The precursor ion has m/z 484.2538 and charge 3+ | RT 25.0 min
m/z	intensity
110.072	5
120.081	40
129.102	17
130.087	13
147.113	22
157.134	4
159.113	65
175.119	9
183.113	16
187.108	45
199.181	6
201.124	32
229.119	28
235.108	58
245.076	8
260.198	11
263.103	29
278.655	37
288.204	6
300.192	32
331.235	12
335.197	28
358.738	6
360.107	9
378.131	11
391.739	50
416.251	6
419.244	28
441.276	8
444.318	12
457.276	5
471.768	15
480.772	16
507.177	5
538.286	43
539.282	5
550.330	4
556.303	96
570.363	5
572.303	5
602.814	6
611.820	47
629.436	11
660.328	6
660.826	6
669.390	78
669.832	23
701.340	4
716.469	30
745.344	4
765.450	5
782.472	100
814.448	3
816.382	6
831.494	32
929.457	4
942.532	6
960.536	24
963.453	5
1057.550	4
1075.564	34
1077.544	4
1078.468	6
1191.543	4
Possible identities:
- LDFDEDSGKIALK (confidence 99%)
Elemental formula: C64H103N15O23
Precursor mass error: +3.1 ppm
Cleavages seen: 10 of 12
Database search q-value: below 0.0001
Organism: Methanococcus maripaludis
Precursor neutral mass: 1449.740 Da
What each peak is:
110.072	5	none
120.081	40	immonium F
129.102	17	y1-H2O
130.087	13	y1-NH3
147.113	22	y1
157.134	4	none
159.113	65	none
175.119	9	none
183.113	16	none
187.108	45	none
199.181	6	none
201.124	32	a2
229.119	28	b2
235.108	58	none
245.076	8	none
260.198	11	y2
263.103	29	none
278.655	37	none
288.204	6	none
300.192	32	none
331.235	12	y3
335.197	28	none
358.738	6	y7++
360.107	9	internal DED
378.131	11	internal DFD
391.739	50	none
416.251	6	y8++
419.244	28	none
441.276	8	none
444.318	12	y4
457.276	5	none
471.768	15	y9-H2O++
480.772	16	y9++
507.177	5	none
538.286	43	y10++
539.282	5	none
550.330	4	none
556.303	96	none
570.363	5	none
572.303	5	none
602.814	6	y11-H2O++
611.820	47	y11++
629.436	11	y6
660.328	6	y12-H2O++
660.826	6	y12-NH3++
669.390	78	none
669.832	23	none
701.340	4	none
716.469	30	y7
745.344	4	none
765.450	5	none
782.472	100	none
814.448	3	none
816.382	6	none
831.494	32	y8
929.457	4	none
942.532	6	y9-H2O
960.536	24	y9
963.453	5	none
1057.550	4	y10-H2O
1075.564	34	y10
1077.544	4	none
1078.468	6	none
1191.543	4	none
Another precursor seems to contribute: SVLLHMLR [z=2] - 175.119 y1, 187.108 b2, 288.204 y2, 300.192 b3, 419.244 y3, 556.303 y4, 669.390 y5, 782.472 y6

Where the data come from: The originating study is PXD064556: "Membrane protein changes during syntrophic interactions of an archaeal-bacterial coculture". Organisms in this study: Nitratidesulfovibrio vulgaris str. Hildenborough and Methanococcus maripaludis S2. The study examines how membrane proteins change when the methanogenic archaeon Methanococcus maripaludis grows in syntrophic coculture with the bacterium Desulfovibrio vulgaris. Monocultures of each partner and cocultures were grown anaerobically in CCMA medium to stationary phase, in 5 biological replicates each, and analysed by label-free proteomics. Conditions of this sample: treatment: monoculture; material: whole cells; medium: CCMA medium, anaerobic, 37 °C; time: stationary phase. The digestion used trypsin. Instrument and fragmentation method: Orbitrap Exploris 480, HCD.